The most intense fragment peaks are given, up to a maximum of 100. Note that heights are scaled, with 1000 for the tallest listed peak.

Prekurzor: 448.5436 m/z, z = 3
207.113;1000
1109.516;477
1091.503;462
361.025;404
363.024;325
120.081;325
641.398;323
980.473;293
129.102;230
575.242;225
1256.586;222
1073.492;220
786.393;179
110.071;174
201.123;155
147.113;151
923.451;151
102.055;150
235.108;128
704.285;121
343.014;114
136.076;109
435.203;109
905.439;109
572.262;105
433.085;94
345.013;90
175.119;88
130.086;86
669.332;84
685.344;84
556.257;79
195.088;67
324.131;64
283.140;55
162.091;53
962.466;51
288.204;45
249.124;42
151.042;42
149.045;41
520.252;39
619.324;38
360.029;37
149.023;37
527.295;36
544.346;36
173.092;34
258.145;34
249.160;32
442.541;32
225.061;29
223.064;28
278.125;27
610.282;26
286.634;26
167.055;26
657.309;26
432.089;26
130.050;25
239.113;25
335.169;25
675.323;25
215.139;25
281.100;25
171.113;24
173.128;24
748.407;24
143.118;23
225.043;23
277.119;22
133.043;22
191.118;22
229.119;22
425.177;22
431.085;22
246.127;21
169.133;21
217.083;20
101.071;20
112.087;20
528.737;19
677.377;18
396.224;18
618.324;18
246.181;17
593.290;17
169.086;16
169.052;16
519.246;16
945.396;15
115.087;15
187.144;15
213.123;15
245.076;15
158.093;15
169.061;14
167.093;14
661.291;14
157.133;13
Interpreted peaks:
* 147.113 = y1
* 435.203 = y3
* 572.262 = y4
* 286.634 = y4++
* 685.344 = y5
* 786.393 = y6
* 923.451 = y7
* 980.473 = y8
* 1109.516 = y9
* 1256.586 = y10
* 235.108 = b2
* 129.102 = y1-H2O
* 130.086 = y1-NH3
* 258.145 = y2-NH3
* 905.439 = y7-H2O
* 962.466 = y8-H2O
* 1091.503 = y9-H2O
* 207.113 = a2
* 442.541 = parent-H2O+++
* 167.093 = GH-CO internal
* 187.144 = TL-CO internal
* 195.088 = GH internal
* 215.139 = TL internal
* 239.113 = HT internal
* 249.124 = FE-CO internal
* 277.119 = FE internal
* 324.131 = EGH internal
* 425.177 = EGHT internal
* 101.071 = Q immonium
* 102.055 = E immonium
* 110.071 = H immonium
* 120.081 = F immonium
* 133.043 = C(cam) immonium
Sequence: SFEGHTLHC[+57.0215]QK (99%)
Chemical formula: C57H86N18O18S
Theoretical neutral mass: 1342.6088 Da
Precursor mass error: +0.1 ppm
Bond coverage: 9 of 10
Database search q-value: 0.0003
Residues whose order the peaks leave open: C9-Q10

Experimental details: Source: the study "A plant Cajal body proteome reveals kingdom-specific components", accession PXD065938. The sample was taken from Nicotiana benthamiana. Protease: trypsin. These are deconvoluted peaks, so an ion of higher charge, the precursor included, can appear at its 1+ m/z.